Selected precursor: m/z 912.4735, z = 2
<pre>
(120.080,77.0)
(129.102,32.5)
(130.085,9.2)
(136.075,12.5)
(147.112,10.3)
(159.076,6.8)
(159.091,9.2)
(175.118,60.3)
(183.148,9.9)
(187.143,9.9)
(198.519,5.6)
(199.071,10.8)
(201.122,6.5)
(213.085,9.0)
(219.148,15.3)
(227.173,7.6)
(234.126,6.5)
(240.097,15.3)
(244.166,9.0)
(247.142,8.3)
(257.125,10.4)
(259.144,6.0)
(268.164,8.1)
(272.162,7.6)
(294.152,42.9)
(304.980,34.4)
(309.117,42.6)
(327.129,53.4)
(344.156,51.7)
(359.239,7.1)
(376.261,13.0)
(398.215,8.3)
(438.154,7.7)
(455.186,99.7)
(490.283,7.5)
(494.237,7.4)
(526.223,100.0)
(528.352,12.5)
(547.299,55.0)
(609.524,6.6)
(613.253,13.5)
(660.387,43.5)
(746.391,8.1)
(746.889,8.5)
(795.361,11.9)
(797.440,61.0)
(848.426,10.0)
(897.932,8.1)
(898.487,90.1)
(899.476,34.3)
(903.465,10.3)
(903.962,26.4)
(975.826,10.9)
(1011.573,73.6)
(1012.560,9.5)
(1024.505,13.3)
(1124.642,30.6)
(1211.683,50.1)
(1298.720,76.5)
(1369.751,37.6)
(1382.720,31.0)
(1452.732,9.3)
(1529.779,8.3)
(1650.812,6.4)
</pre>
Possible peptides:
1. (-17.03)-QSQQASSLLTHLGMLAR: 99%
Modified residues: cyclisation to pyroglutamate on the N-terminus | Formula: C77H130N24O25S | Calculated mass: 1822.9360 Da | Precursor mass error: -1.9 ppm | Explained intensity: 66% | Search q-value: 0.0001 | Protein's organism: Mus musculus | Precursor neutral mass: 1822.932 Da
Interpreted peaks: 175.118 is y1; 359.239 is y3; 490.283 is y4; 547.299 is y5; 660.387 is y6; 797.440 is y7; 898.487 is y8; 1011.573 is y9; 1124.642 is y10; 1211.683 is y11; 1298.720 is y12; 1369.751 is y13; 199.071 is b2; 327.129 is b3; 455.186 is b4; 526.223 is b5; 613.253 is b6; 309.117 is b3-18; 438.154 is b4-17; 795.361 is b8-18; 903.465 is precursor-18^2+; 903.962 is precursor-17^2+; 159.076 is int. AS; 201.122 is int. SL; 227.173 is int. LL; 257.125 is int. QQ; 344.156 is int. SQQ

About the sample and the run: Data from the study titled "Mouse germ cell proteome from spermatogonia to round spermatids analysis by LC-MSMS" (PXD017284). Species of origin: Mus musculus. The sample: material: male germ cells; fraction: fraction 5. Protease used: trypsin. Acquisition: HCD on Q Exactive HF.